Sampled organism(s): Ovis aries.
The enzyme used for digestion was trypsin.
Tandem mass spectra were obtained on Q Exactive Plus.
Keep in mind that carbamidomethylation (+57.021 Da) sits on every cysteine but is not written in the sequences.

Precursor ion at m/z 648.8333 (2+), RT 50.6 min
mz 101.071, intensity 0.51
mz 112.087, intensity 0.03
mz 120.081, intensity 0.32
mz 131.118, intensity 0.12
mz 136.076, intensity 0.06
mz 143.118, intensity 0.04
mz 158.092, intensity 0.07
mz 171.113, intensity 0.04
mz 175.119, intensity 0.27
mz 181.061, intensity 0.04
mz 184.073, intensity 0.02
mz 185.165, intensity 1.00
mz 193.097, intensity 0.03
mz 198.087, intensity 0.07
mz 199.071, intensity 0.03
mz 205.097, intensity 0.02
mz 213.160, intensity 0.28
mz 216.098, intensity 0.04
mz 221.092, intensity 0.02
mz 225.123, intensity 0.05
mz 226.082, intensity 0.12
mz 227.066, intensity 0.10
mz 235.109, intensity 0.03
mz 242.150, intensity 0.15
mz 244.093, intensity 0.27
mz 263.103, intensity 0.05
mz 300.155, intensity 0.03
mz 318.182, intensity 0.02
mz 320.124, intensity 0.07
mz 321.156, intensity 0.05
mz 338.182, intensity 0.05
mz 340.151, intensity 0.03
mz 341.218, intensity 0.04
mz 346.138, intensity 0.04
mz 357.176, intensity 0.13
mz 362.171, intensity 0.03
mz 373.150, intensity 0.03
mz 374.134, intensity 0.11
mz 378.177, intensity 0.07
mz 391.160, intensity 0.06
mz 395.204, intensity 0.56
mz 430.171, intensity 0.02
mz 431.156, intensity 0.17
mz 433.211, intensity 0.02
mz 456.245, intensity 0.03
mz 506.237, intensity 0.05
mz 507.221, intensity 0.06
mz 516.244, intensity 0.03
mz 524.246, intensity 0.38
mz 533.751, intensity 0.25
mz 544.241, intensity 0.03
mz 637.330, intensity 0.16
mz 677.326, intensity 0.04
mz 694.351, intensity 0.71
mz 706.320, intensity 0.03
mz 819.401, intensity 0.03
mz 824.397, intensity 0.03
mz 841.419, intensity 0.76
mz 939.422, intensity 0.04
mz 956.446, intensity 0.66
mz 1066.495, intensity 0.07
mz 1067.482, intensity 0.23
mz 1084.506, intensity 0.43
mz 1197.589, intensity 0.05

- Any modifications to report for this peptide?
  Negative.

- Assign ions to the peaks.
  175.119: y1
338.182: y2
395.204: y3
524.246: y4
637.330: y5
694.351: y6
841.419: y7
956.446: y8
1084.506: y9
1197.589: y10
213.160: b2
341.218: b3
456.245: b4
158.092: y1-NH3
321.156: y2-NH3
378.177: y3-NH3
506.237: y4-H2O
507.221: y4-NH3
677.326: y6-NH3
824.397: y7-NH3
939.422: y8-NH3
1066.495: y9-H2O
1067.482: y9-NH3
533.751: y9-H2O^2
185.165: a2
143.118: GL-CO internal
171.113: GL internal
193.097: GY-CO internal
205.097: FG internal
216.098: QD-CO internal
221.092: GY internal
235.109: DF-CO internal
242.150: LQ internal
244.093: QD internal
263.103: DF internal
300.155: GLE internal
318.182: FGL internal
320.124: DFG internal
357.176: LQD internal
391.160: QDF internal
433.211: DFGL internal
101.071: Q immonium
112.087: R-NH3 immonium
120.081: F immonium
136.076: Y immonium

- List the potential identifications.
  VLQDFGLEGYR, secure

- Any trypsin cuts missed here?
  There are none.

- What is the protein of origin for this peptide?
  Sperm acrosome associated 3 (SPACA3, A0AC11C1N0), residues 46 to 56 (other genes whose proteins hold it: 1).

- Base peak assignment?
  m/z 185.165: a2, the first 2 residues (VL), charge 1+, minus CO.

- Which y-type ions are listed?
  y1, y2, y3, y4, y5, y6, y7, y8, y9 and y10.